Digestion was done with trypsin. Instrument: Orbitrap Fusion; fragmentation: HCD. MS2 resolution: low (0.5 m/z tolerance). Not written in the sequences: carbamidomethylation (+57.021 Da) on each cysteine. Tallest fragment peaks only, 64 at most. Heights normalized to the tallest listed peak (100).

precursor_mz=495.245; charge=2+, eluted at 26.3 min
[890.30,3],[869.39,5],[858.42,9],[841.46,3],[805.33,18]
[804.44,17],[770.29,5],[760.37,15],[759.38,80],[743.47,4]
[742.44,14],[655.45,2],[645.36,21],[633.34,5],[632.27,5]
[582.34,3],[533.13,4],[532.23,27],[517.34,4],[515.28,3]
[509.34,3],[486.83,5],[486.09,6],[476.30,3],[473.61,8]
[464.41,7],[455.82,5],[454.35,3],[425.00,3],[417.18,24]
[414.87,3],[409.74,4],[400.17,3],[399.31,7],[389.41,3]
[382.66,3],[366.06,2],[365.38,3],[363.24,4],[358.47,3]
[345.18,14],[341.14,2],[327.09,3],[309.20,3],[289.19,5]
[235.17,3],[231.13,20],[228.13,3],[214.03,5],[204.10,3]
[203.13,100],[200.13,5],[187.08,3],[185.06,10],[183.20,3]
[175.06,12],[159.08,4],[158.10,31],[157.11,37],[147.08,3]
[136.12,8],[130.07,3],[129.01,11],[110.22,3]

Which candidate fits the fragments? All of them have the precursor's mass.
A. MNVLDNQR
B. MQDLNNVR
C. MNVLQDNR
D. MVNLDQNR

Option D, MVNLDQNR.

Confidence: high
Peak assignments:
203.13,a2
759.38,y6
157.11,y1-H2O
532.23,y4
417.18,y3
645.36,y5
231.13,b2
760.37,y6 M+1
742.44,y6-NH3
345.18,b3
175.06,y1
858.42,y7
289.19,y2
743.47,y6-NH3 M+1
533.13,y4 M+1
515.28,y4-NH3
841.46,y7-NH3
327.09,b3-H2O